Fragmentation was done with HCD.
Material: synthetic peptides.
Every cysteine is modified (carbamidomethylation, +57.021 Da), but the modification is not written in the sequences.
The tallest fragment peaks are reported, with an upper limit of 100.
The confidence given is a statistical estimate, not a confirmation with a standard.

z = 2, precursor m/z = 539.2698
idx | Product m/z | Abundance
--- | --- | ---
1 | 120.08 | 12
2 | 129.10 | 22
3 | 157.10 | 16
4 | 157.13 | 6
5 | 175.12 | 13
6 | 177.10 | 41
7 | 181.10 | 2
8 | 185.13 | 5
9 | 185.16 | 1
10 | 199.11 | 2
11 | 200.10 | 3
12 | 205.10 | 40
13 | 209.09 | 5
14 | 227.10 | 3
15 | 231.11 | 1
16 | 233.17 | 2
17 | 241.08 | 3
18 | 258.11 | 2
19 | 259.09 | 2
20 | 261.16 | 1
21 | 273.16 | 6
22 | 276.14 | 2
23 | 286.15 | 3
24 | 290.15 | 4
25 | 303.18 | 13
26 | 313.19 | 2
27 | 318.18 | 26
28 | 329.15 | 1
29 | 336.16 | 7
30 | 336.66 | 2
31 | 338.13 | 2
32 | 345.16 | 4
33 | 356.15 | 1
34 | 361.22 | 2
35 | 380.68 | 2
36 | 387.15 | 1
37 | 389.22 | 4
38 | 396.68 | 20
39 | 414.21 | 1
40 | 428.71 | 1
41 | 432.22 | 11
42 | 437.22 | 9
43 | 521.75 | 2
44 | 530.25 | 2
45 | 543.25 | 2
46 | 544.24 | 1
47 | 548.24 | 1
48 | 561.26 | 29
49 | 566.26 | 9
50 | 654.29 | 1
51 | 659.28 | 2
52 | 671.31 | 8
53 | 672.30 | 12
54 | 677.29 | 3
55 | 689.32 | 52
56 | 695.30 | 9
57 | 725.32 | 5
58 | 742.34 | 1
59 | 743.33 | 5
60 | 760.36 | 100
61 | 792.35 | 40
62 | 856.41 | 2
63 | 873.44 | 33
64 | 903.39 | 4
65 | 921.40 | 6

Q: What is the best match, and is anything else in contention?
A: {"GFLAQEEQR": "99%"}

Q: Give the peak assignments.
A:
175.12	y1
303.18	y2
432.22	y3
561.26	y4
689.32	y5
345.16	y5²⁺
760.36	y6
380.68	y6²⁺
873.44	y7
205.10	b2
318.18	b3
389.22	b4
286.15	y2-NH3
414.21	y3-H2O
543.25	y4-H2O
544.24	y4-NH3
671.31	y5-H2O
672.30	y5-NH3
336.16	y5-H2O²⁺
742.34	y6-H2O
743.33	y6-NH3
856.41	y7-NH3
428.71	y7-NH3²⁺
177.10	a2
361.22	a4
157.13	internal-LA-CO
185.13	internal-LA
200.10	internal-AQ
233.17	internal-FL-CO
241.08	internal-EE-H2O
258.11	internal-QE
259.09	internal-EE
261.16	internal-FL
313.19	internal-LAQ
329.15	internal-AQE
387.15	internal-QEE
120.08	imm. F
Looks chimeric with: GVEPEEFDR/2 at m/z 539.25, with b2 157.10, y2 290.15, y3 437.22, y4 566.26, y5 695.30, y6 792.35, y7 921.40